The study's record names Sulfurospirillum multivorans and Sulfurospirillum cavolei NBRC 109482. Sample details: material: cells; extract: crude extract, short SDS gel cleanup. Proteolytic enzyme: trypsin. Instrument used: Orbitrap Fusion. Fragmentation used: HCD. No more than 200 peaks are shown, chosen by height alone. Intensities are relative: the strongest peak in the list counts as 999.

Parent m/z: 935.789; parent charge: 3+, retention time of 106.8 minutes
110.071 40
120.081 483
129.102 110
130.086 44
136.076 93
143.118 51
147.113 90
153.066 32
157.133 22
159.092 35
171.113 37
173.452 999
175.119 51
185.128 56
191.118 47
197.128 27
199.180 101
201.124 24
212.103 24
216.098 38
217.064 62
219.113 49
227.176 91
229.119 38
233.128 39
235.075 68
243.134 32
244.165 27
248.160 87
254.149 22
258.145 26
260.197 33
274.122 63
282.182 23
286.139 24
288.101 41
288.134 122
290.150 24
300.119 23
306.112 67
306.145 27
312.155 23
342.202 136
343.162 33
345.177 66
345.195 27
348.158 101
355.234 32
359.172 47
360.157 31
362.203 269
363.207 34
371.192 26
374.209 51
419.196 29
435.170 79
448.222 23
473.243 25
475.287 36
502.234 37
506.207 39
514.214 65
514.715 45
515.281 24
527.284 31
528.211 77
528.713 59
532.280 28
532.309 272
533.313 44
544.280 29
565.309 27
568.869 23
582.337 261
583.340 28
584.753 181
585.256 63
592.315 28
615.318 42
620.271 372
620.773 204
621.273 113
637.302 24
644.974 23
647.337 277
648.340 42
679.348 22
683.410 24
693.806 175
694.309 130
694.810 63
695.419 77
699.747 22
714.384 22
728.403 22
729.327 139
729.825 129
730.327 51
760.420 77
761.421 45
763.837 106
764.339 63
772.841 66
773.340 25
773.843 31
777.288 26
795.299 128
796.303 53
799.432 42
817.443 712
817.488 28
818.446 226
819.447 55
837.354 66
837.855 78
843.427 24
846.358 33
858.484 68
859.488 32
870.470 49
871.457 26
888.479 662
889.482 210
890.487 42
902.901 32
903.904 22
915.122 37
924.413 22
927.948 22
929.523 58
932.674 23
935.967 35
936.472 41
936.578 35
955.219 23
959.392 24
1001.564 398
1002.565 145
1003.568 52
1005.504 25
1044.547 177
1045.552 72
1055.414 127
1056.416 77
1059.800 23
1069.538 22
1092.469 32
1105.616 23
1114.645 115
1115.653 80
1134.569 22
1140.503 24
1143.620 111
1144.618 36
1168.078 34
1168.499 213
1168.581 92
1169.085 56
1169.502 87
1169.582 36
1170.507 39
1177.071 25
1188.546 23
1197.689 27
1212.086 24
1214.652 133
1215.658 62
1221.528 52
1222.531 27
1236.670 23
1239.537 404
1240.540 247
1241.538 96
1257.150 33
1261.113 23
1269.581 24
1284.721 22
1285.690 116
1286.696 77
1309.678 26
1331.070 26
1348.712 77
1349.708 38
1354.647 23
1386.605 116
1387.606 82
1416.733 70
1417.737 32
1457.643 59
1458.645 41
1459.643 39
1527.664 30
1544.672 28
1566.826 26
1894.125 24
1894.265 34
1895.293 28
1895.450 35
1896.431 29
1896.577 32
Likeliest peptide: FPDSTSC(cam)PYLAFASM(ox)LLAGIDGINTK, 85% / PFDSTSC(cam)PYLAFASM(ox)LLAGIDGINTK, 15%
Two adjacent residues could be the other way round.
PTMs: carbamidomethylation on C7 and oxidation on M15 | Chemical formula: C125H193N29O40S2 | Share of listed intensity explained: 54% | Backbone bonds with an ion: 19 of 25 | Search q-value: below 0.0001 | Protein: Glutamine synthetase (glnA, A0AA86E056) | Taxon: Sulfurospirillum multivorans | Measured neutral mass: 2804.345 Da
Marked peaks for the leading candidate: imm. F at 120.081, y(1)-18 at 129.102, y(1)-17 at 130.086, imm. Y at 136.076, internal GI-28 at 143.118, y(1) at 147.113, internal LA-28 at 157.133, internal GI at 171.113, internal LA at 185.128, internal AF-28 at 191.118, internal LL-28 at 199.180, internal ID-28 at 201.124, internal NT at 216.098, internal SM(ox)-18 at 217.064, internal AF at 219.113, internal LL at 227.176, internal ID at 229.119, internal SM(ox) at 235.075, y(2) at 248.160, y(5)-17^2 at 258.145, internal GID at 286.139, internal ASM(ox)-18 at 288.101, internal FAS-18 at 288.134, internal AFA at 290.150, internal PDS at 300.119, internal ASM(ox) at 306.112, internal FAS at 306.145, internal GIDG at 343.162, y(3)-17 at 345.177, internal SM(ox)L at 348.158, internal LLAG at 355.234, b(3) at 360.157, y(3) at 362.203, y(3) iso1 at 363.207, internal PYL at 374.209, internal ASM(ox)L at 419.196, y(4) at 475.287, y(5)-17 at 515.281, y(5) at 532.309, y(5) iso1 at 533.313, internal PYLAF at 592.315, y(6) at 647.337, y(6) iso1 at 648.340, y(7) at 760.420, y(7) iso1 at 761.421, b(7)-18 at 777.288, b(7) at 795.299, b(7) iso1 at 796.303, y(8)-18 at 799.432, y(8) at 817.443, y(8) iso1 at 818.446, y(8) iso2 at 819.447, y(9)-18 at 870.470, y(9)-17 at 871.457, y(9) at 888.479, y(9) iso1 at 889.482, y(9) iso2 at 890.487, y(10) at 1001.564, y(10) iso1 at 1002.565, y(10) iso2 at 1003.568, b(9) at 1055.414, b(9) iso1 at 1056.416, y(11) at 1114.645, y(11) iso1 at 1115.653, a(10) at 1140.503, b(10) at 1168.499, b(10) iso1 at 1169.502, b(10) iso2 at 1170.507, y(12)-64 at 1197.689, b(11)-18 at 1221.528, b(11)-18 iso1 at 1222.531, b(11) at 1239.537, b(11) iso1 at 1240.540, b(11) iso2 at 1241.538, y(13)-64 at 1284.721, y(13) at 1348.712, y(13) iso1 at 1349.708, b(12) at 1386.605, b(12) iso1 at 1387.606, b(13) at 1457.643, b(13) iso1 at 1458.645, b(13) iso2 at 1459.643, b(14) at 1544.672, y(15) at 1566.826